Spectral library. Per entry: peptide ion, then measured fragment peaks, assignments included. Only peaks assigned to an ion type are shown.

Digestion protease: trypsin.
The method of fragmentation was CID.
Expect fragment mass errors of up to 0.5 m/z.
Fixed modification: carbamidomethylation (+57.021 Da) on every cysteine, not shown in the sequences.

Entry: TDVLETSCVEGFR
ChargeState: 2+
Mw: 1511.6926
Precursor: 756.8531
mz_array: [955.47, 1084.53, 854.46, 767.40, 956.48, 508.31, 379.33, 1085.59, 1197.65, 855.53, 1066.52, 316.26, 607.36, 1134.50, 558.32, 1198.64, 540.27, 590.42, 1338.67, 599.55, 937.57, 429.27, 530.34, 1116.57, 1339.65, 1135.52, 1005.66, 509.40, 608.35, 768.41, 987.58, 888.46, 1179.62, 401.30, 906.54, 411.29, 1296.76, 1180.76, 559.31, 380.42, 1191.59, 1320.63, 889.33]
intensity_array: [999, 678, 606, 404, 322, 247, 243, 240, 235, 184, 175, 166, 165, 147, 138, 101, 99, 97, 92, 92, 83, 76, 70, 61, 57, 57, 57, 56, 49, 49, 49, 45, 45, 36, 34, 33, 29, 29, 29, 28, 25, 25, 24]
ion: ["y8", "y9", "y7", "y6", "y8 13C", "y4", "y3", "y9 13C", "y10", "y7 13C", "y9-H2O", "b3", "y5", "b10", "b5", "y10 13C", "b5-H2O", "y5-NH3 or y10-H2O^2", "b12", "y10^2", "y8-H2O", "b4", "a5", "b10-H2O", "b12 13C", "b10 13C", "b9", "y4 13C", "y5 13C", "y6 13C", "b9-H2O", "b8-H2O", "y10-H2O", "a4", "b8", "b4-H2O", "y11", "y10-H2O 13C", "b5 13C", "y3 13C", "b11", "b12-H2O", "b8-H2O 13C"]
Confidence: 99%

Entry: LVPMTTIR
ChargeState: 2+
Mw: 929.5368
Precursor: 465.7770
mz_array: [718.35, 490.27, 621.31, 213.16, 603.29, 185.12, 389.29, 175.11, 701.42, 622.31]
intensity_array: [999, 699, 192, 163, 124, 105, 68, 62, 25, 10]
ion: ["y6", "y4", "y5", "b2", "y5-H2O", "a2", "y3", "y1", "y6-NH3", "y5 13C"]
Confidence: 99%

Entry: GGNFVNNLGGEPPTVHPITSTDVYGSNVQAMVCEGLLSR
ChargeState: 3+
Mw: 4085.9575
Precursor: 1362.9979
mz_array: [1515.10, 1636.55, 834.50, 1807.14, 1135.65, 1042.50, 1621.85, 1579.06, 1620.80, 799.37, 1136.62, 933.55, 1750.16, 1059.57, 1064.64, 545.38, 1060.62, 1590.94, 934.44, 1591.91, 835.57, 1563.83, 817.49, 1453.87, 1065.69]
intensity_array: [999, 282, 139, 134, 113, 112, 101, 100, 98, 88, 84, 84, 77, 69, 55, 44, 44, 39, 38, 37, 36, 23, 21, 19, 19]
ion: ["y28^2", "y31^2", "y7", "y34^2", "y10", "b11-NH3", "y15 13C", "y29^2", "y15", "b8-NH3", "y10 13C", "y8", "y33^2", "b11", "y9", "y5", "b11 13C", "b16", "y8 13C", "b16 13C", "y7 13C", "y14", "y7-NH3", "b15", "y9 13C"]
Confidence: 98%

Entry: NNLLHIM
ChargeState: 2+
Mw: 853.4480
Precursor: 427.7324
mz_array: [513.34, 626.46, 342.31, 229.20, 514.34, 212.13, 627.49, 688.46, 705.46, 592.39, 455.34, 263.28, 150.08, 740.53, 575.41, 706.46, 689.47, 593.33, 211.20, 576.42, 456.36]
intensity_array: [999, 675, 522, 373, 145, 139, 135, 92, 91, 71, 67, 66, 58, 50, 49, 37, 37, 27, 24, 19, 13]
ion: ["y4", "y5", "b3", "b2", "y4 13C", "b2-NH3", "y5 13C", "b6-NH3", "b6", "b5", "b4", "y2", "y1", "y6", "b5-NH3", "b6 13C", "b6-NH3 13C", "b5 13C", "b2-H2O", "b5-NH3 13C", "b4 13C"]
Confidence: 99%